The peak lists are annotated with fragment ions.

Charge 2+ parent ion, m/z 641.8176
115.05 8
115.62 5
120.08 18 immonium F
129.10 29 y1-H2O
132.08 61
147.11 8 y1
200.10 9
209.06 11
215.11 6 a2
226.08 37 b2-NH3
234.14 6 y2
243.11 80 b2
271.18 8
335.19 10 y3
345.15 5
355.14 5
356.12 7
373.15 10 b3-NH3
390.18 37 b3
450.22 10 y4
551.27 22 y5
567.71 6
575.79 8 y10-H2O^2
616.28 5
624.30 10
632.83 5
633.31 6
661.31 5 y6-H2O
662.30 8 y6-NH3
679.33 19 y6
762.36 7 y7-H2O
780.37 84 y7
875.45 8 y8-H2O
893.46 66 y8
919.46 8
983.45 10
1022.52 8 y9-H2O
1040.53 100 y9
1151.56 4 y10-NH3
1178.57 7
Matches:
* NQFLTQTDTSK (confidence 99%)
Elemental formula: C54H87N15O21
Mass error: +0.4 ppm
Backbone bonds with an ion: 9 of 10
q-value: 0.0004
Neutral mass: 1281.621 Da
Cleavage: one end was not made by the enzyme
Residues the ladder does not order: N1-Q2

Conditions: The biological material was derived from Scophthalmus maximus. Turbot were injected intraperitoneally with PBS, live Edwardsiella piscicida EIB202, or inactivated EIB202 to test how immune stimulation changes the liver lipid droplet proteome. Liver lipid droplets were isolated 48 hours after injection and analysed by label-free quantitative proteomics. Sample conditions: material: liver lipid droplets; time: 48 hours post-injection; treatment: PBS injection (control). Peptides were generated by digestion with trypsin. The peptide ions were fragmented by HCD; the mass spectrometer was Q Exactive HF.